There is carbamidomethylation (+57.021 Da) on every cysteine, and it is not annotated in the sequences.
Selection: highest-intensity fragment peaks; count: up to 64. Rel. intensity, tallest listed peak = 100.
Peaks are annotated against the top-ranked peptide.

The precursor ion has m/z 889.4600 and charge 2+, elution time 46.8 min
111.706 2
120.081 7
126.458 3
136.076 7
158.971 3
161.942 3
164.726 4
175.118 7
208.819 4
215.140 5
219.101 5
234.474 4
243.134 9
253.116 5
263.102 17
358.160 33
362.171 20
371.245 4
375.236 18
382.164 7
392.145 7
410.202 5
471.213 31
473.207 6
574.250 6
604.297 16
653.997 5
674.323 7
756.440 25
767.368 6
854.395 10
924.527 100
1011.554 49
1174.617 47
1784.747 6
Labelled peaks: 175.118 (y1) | 375.236 (y3) | 756.440 (y7) | 924.527 (y9) | 1011.554 (y10) | 1174.617 (y11) | 243.134 (b2) | 358.160 (b3) | 604.297 (b5) | 767.368 (b6) | 854.395 (b7) | 215.140 (a2) | 263.102 (internal-DF) | 362.171 (internal-DFV) | 392.145 (internal-EDF) | 120.081 (immonium F) | 136.076 (immonium Y)
Likeliest peptide: LEDFVYSPAPQGVTVR
Reliability: 99%
Elemental formula: C81H124N20O25 | Monoisotopic mass: 1776.9046 Da | Matched intensity: 78% | Bond coverage: 8 of 15 | Protein match: Tubby-related protein 3 (TULP3, O75386) | Position in protein: 188-203 | Taxon: Homo sapiens | Measured neutral mass: 1776.905 Da

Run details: organism=Homo sapiens. Fragmentation: HCD.